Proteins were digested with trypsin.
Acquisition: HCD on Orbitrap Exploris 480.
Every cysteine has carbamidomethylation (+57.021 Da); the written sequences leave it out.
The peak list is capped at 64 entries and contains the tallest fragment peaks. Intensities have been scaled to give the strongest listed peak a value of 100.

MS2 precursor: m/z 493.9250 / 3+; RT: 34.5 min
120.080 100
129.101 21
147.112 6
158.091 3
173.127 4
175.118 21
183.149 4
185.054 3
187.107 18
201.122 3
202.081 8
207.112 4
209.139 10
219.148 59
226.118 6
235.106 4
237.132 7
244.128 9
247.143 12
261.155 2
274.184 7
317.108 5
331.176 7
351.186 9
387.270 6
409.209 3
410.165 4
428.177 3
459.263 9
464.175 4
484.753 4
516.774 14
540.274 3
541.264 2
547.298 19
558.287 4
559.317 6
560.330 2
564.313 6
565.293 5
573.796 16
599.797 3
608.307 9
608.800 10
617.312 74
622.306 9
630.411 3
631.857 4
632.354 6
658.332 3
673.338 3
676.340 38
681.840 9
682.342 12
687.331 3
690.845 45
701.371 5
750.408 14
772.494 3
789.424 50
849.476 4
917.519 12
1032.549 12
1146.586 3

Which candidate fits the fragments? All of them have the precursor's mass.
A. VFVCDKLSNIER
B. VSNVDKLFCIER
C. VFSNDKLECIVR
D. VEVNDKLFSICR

C, peptide VFSNDKLECIVR. b and y ions that find a matching peak: 4 for A, 3 for B, 15 for C and 5 for D.

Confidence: confident, 99%
Ion assignments: 120.080 is immonium F, 158.091 is y1-NH3, 175.118 is y1, 202.081 is internal SN, 207.112 is internal FS-CO, 219.148 is a2, 235.106 is internal FS, 244.128 is internal DK, 247.143 is b2, 274.184 is y2, 317.108 is internal SND, 387.270 is y3, 459.263 is y7^2+, 464.175 is internal FSND, 516.774 is y8^2+, 547.298 is y4, 573.796 is y9^2+, 608.307 is y10-H2O^2+, 608.800 is y10-NH3^2+, 617.312 is y10^2+, 658.332 is y5-H2O, 676.340 is y5, 681.840 is y11-H2O^2+, 682.342 is y11-H2O^2+ M+1, 690.845 is y11^2+, 789.424 is y6, 917.519 is y7, 1032.549 is y8, 1146.586 is y9